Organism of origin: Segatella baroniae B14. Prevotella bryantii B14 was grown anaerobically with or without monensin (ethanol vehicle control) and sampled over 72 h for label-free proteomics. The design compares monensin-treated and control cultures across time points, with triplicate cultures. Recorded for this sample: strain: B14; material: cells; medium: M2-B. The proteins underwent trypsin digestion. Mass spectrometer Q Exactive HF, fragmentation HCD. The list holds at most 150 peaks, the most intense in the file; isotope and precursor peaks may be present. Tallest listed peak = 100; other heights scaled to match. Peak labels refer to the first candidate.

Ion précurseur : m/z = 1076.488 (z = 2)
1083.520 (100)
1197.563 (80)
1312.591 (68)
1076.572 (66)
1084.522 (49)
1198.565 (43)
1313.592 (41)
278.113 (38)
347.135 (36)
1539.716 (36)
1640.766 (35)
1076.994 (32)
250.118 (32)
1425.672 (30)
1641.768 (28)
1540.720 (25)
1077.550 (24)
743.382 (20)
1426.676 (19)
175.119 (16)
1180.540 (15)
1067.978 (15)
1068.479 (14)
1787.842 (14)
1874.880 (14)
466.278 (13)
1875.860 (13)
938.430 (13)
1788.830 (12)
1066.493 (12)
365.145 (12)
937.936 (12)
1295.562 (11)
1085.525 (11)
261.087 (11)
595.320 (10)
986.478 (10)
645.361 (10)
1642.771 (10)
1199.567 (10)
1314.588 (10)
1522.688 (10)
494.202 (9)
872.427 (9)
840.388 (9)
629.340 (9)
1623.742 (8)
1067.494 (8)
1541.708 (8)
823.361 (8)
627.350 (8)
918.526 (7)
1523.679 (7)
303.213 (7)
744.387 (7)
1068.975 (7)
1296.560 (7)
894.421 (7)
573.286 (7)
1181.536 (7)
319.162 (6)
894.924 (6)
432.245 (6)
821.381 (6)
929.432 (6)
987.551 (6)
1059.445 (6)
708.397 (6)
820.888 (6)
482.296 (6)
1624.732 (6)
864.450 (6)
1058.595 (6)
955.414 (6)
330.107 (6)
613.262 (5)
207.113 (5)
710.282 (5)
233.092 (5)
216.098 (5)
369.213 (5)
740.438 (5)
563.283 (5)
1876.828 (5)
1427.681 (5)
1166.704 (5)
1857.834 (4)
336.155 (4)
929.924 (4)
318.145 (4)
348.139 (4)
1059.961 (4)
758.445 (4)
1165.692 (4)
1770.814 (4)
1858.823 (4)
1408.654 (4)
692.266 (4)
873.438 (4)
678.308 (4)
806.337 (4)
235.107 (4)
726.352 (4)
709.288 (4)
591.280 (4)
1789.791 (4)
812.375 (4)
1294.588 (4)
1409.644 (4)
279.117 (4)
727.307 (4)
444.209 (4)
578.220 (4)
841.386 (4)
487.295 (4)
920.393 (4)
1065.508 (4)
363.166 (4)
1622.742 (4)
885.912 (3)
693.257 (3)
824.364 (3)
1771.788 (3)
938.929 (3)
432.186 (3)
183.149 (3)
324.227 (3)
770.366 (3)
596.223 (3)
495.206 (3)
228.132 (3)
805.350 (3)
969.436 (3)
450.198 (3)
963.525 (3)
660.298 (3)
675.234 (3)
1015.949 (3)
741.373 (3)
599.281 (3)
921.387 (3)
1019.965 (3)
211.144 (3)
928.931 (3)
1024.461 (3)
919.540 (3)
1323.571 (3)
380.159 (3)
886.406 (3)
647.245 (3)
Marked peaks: 175.119: y1; 207.113: internal-SF-CO; 216.098: internal-TN; 228.132: internal-NL; 235.107: internal-SF; 250.118: a2; 261.087: b2-NH3; 278.113: b2; 279.117: b2 iso1; 303.213: y2; 318.145: internal-SFT-H2O; 336.155: internal-SFT; 347.135: b3-H2O; 348.139: b3-H2O iso1; 363.166: internal-FTN; 365.145: b3; 444.209: internal-TNLD; 450.198: internal-SFTN; 466.278: y3; 494.202: b4-H2O; 495.206: b4-H2O iso1; 599.281: y9(2+); 613.262: b5; 629.340: y4; 709.288: b6-H2O; 710.282: b6-NH3; 726.352: y5-NH3; 727.307: b6; 743.382: y5; 744.387: y5 iso1; 770.366: y12(2+); 812.375: y13-NH3(2+); 820.888: y13(2+); 823.361: b7-NH3; 824.364: b7-NH3 iso1; 840.388: b7; 841.386: b7 iso1; 872.427: y6; 885.912: y14-NH3(2+); 886.406: y14-NH3(2+) iso1; 894.421: y14(2+); 894.924: y14(2+) iso1; 928.931: y15-H2O(2+); 929.432: y15-NH3(2+); 937.936: y15(2+); 938.430: y15(2+) iso1; 938.929: y15(2+) iso2; 955.414: b8; 969.436: y7-NH3; 1065.508: y8-H2O; 1066.493: y8-NH3; 1067.494: y8-NH3 iso1; 1067.978: prec-NH3(2+); 1068.479: prec-NH3(2+) iso1; 1068.975: prec-NH3(2+) iso2; 1083.520: y8; 1084.522: y8 iso1; 1085.525: y8 iso2; 1180.540: y9-NH3; 1181.536: y9-NH3 iso1; 1197.563: y9; 1198.565: y9 iso1; 1199.567: y9 iso2; 1294.588: y10-H2O; 1295.562: y10-NH3; 1296.560: y10-NH3 iso1; 1312.591: y10; 1313.592: y10 iso1; 1314.588: y10 iso2; 1408.654: y11-NH3; 1425.672: y11; 1426.676: y11 iso1; 1427.681: y11 iso2; 1522.688: y12-NH3; 1523.679: y12-NH3 iso1; 1539.716: y12; 1540.720: y12 iso1; 1622.742: y13-H2O; 1623.742: y13-NH3; 1624.732: y13-NH3 iso1; 1640.766: y13; 1641.768: y13 iso1; 1642.771: y13 iso2; 1770.814: y14-NH3; 1787.842: y14; 1857.834: y15-NH3; 1858.823: y15-NH3 iso1; 1874.880: y15
First choice: NYSFTNLDNPNENYYKR
Reliability: 99%
Modifications: none; Monoisotopic mass: 2150.9657 Da; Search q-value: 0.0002; Protein match: Cephalosporin-C deacetylase (PBR_0355, D8DY06); Protein positions: 223-239; Protein's organism: Segatella baroniae; Precursor neutral mass: 2150.961 Da